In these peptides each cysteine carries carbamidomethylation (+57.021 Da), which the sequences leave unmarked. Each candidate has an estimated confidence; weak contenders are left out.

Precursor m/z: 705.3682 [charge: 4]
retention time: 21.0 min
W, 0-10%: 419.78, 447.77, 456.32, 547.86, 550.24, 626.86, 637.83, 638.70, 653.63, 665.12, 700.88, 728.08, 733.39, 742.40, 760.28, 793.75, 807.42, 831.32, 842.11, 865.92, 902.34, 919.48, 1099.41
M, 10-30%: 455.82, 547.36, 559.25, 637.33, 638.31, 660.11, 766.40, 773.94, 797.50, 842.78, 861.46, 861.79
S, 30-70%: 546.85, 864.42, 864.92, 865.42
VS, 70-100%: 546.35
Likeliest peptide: HVANTDKKSYEPLEDPGVKSVTKIY - 0.90
Formula: C126H200N32O41
Calculated mass: 2817.4549 Da
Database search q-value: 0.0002
Source protein: Transaldolase (TALDO1, P37837)
Organism: Homo sapiens
Observed mass: 2817.444 Da
Residues the ladder does not order: H1-V2, A3-D6, S9-Y10, P12-L13, E14-D15, P16-V18, K19-Y25
Annotation: 419.78 (y7(2+)) | 447.77 (b8(2+)) | 546.35 (y10(2+)) | 559.25 (y15(3+)) | 637.33 (b11(2+)) | 700.88 (precursor-H2O(4+)) | 728.08 (y19(3+)) | 733.39 (b13-H2O(2+)) | 742.40 (b13(2+)) | 766.40 (b7) | 861.79 (y23(3+)) | 864.42 (b15(2+))

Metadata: The sample was sourced from Homo sapiens. Experimental condition: material: neural retina; clinical group: healthy (no visual impairment). Cleaved with chymotrypsin. The data come from timsTOF Pro 2. Expect fragment mass errors of up to 0.5 m/z.